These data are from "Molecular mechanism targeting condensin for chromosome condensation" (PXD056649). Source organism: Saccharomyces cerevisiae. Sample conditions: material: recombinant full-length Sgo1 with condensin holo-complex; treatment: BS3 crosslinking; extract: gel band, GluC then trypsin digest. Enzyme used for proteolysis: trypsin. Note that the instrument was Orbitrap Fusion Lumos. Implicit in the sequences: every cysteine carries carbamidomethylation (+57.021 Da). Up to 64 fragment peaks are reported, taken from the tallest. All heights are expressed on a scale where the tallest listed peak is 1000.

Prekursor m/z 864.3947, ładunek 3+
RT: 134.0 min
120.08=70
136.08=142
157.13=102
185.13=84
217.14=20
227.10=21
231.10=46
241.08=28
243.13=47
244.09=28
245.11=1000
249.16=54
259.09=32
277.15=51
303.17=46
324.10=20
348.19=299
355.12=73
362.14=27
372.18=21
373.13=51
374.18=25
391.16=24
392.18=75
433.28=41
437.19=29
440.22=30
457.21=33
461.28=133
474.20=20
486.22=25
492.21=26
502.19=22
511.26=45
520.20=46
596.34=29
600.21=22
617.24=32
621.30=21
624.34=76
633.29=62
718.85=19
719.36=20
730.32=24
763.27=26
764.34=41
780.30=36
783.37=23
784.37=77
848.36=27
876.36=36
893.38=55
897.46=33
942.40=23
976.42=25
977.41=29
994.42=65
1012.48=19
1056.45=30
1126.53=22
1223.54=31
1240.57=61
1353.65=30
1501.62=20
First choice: AIYLYCLDNNITEMLEENFPE (very high)
PTMs: only the fixed ones
Molecular formula: C115H171N25O39S2
Theoretical neutral mass: 2590.1607 Da
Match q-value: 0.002
Protein: Condensin complex subunit 3 (YCG1, Q06680)
Position in protein: 364-384
Taxon: Saccharomyces cerevisiae
Neutral mass: 2590.162 Da
Order not shown by the fragments: A1-I2, T12-N18, P20-E21
Peak labels:
  120.08 imm(F)
  136.08 imm(Y)
  157.13 a2
  185.13 b2
  227.10 y2-H2O
  231.10 TE internal
  241.08 EE-H2O internal
  243.13 LE internal
  244.09 EN internal
  245.11 y2
  249.16 IY-CO internal
  259.09 EE internal
  277.15 IY internal
  324.10 YC internal
  348.19 b3
  355.12 EEN-H2O internal
  362.14 TEM internal
  372.18 LEE internal
  373.13 EEN internal
  374.18 y3-H2O
  391.16 ENF internal
  392.18 y3
  433.28 a4
  437.19 LYC internal
  440.22 YLY internal
  457.21 LDNN internal
  461.28 b4
  486.22 LEEN internal
  520.20 EENF internal
  596.34 a5
  624.34 b5
  784.37 b6
  897.46 b7
  1012.48 b8
  1126.53 b9
  1223.54 b10-NH3
  1240.57 b10
  1353.65 b11